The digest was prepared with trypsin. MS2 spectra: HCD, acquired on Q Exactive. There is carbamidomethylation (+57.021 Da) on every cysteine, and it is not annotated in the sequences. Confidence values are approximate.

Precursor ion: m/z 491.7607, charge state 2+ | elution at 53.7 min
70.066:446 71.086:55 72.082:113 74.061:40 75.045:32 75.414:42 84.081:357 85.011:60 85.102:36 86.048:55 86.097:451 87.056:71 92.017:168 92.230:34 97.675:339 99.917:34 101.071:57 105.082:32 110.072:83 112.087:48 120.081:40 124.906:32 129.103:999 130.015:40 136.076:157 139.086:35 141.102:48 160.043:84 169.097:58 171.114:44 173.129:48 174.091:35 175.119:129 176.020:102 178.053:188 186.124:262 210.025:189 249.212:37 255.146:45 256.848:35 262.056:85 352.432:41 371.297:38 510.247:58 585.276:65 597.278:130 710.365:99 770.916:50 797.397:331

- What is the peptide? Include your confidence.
  GKSLSMGFR
Confidence: 99%

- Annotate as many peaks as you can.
  immonium K-NH3 at 84.081, immonium L/I at 86.097, immonium R-NH3 at 112.087, immonium F at 120.081, b2-NH3 at 169.097, y1 at 175.119, b2 at 186.124, b3-H2O at 255.146, y4 at 510.247, y5 at 597.278, y6 at 710.365, y7 at 797.397